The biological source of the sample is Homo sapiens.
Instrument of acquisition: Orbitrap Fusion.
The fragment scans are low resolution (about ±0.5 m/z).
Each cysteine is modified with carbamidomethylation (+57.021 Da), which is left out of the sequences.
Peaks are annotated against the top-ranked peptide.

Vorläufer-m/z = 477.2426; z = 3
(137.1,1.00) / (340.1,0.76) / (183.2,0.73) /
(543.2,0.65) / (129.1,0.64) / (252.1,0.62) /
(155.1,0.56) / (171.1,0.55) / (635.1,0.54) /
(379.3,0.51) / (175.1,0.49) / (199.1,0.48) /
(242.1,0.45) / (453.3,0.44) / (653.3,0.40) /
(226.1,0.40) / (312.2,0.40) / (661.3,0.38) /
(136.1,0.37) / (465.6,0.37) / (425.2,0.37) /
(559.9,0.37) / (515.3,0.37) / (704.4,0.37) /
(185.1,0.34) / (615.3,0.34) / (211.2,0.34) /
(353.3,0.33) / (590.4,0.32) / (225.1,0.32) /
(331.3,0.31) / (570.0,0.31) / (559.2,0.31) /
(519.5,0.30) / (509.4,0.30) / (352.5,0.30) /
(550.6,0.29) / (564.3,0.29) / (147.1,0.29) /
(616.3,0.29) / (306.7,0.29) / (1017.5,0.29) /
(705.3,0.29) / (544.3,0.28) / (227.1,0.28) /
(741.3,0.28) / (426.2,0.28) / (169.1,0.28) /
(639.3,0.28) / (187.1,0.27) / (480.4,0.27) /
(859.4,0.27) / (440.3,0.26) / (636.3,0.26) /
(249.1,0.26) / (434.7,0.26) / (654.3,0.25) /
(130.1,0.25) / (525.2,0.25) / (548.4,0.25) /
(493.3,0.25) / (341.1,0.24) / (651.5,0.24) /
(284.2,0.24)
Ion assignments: 137.1 = y1-H2O, 155.1 = y1, 171.1 = a2, 199.1 = b2, 242.1 = y2, 249.1 = y6³⁺, 284.2 = a3, 312.2 = b3, 340.1 = y9³⁺, 379.3 = y3, 465.6 = y8²⁺, 509.4 = y9²⁺, 559.9 = y10²⁺, 615.3 = y5, 859.4 = y7, 1017.5 = y9
Leading candidate: TPLTSADEHVHSK(+8)
Confidence: almost certain
Mods: a heavy SILAC label on K13
Calculated monoisotopic mass: 1428.7089 Da
Error: -2.0 ppm
Share of listed intensity explained: 30%
Backbone bonds with an ion: 10 of 12
Protein match: Centrosomal protein of 170 kDa (CEP170, Q5SW79)
Location: 1055-1067
Taxon: Homo sapiens
Neutral mass: 1428.706 Da